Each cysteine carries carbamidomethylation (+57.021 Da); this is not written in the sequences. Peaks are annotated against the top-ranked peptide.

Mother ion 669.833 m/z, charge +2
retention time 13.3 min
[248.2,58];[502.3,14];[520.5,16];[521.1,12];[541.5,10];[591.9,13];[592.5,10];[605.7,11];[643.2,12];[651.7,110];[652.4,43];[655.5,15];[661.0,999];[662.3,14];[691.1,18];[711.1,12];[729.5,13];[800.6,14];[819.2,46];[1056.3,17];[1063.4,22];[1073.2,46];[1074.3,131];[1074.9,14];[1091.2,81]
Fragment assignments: y5 = 521.1; y8 +KVA = 819.2; b10 = 1091.2; b10-18 = 1073.2; b10-17 = 1074.3; precursor-18^2 = 661.0
Hits:
1) QFEDKVAGTDTK	0.99
PTMs: none; Monoisotopic mass: 1337.6463 Da; Explained intensity: 75%; Bonds covered: 3 of 11; Measured neutral mass: 1337.651 Da

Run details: The sample is from Trichococcus patagoniensis. The sample: strain: DSM 18806T; material: cells; treatment: growth at 30 °C; extract: French press lysate, in-gel tryptic digest; fraction: gel slice d. Digestion enzyme: trypsin. Instrument: LTQ Orbitrap (fragmentation by CID). Fragment masses are of low resolution, good to about 0.5 m/z.